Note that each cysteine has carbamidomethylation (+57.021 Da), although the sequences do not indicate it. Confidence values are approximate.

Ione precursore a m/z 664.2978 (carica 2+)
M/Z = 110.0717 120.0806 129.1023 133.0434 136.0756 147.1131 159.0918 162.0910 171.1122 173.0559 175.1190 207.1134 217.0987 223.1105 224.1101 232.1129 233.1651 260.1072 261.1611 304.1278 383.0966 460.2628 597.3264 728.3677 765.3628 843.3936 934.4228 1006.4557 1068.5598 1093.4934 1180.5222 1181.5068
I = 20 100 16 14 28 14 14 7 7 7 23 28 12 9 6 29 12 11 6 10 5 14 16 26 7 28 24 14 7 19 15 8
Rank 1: FSSYDMHWVR (prob. 99%)
Precursor mass error: -0.4 ppm; Share of listed intensity explained: 66%; Backbone bonds with an ion: 8 of 9; Protein's organism: Homo sapiens; Cleavage: one end was not made by the enzyme
Peak annotations: immonium H 110.0717, immonium F 120.0806, immonium Y 136.0756, immonium W 159.0918, y1 175.1190, a2 207.1134, b2-H2O 217.0987, b3-H2O 304.1278, y3 460.2628, y4 597.3264, y5 728.3677, y6 843.3936, y7 1006.4557, y8 1093.4934, y9 1180.5222

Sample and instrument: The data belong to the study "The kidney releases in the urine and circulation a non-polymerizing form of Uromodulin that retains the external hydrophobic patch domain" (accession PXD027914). In terms of species, the sample is from Homo sapiens. Sample conditions: material: urine; method: Orbitrap Exploris 480, FAIMS 3 compensation voltages, 180 min gradient. Proteins were cut into peptides with trypsin. Peptides were fragmented with HCD.